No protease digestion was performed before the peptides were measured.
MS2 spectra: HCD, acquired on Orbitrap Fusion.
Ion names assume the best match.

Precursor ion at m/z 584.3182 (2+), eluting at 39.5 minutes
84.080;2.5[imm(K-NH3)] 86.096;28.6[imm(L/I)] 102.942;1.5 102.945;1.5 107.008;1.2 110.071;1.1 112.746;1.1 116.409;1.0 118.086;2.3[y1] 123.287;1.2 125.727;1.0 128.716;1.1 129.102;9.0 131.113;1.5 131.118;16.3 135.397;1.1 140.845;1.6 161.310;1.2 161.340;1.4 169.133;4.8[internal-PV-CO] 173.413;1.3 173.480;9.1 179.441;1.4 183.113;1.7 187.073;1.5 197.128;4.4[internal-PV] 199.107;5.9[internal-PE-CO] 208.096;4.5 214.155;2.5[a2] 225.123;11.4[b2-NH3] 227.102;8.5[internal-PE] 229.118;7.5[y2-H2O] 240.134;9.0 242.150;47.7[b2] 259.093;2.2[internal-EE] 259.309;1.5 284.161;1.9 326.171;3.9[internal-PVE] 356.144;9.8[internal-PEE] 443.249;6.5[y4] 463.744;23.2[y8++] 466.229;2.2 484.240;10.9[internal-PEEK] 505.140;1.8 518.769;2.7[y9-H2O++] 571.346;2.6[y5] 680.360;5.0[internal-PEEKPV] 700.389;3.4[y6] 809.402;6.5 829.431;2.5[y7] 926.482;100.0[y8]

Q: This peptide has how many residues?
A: The peptide is 10 residues long.

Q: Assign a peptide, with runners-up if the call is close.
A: IQPEEKPVEV [99%]

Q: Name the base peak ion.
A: That peak, m/z 926.482, is y8: the last 8 residues (PEEKPVEV), charge 1+.

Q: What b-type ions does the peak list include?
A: b2.

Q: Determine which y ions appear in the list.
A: y1, y4, y5, y6, y7 and y8.

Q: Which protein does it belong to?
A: Spartin (SPART, Q8N0X7), residues 460 to 469.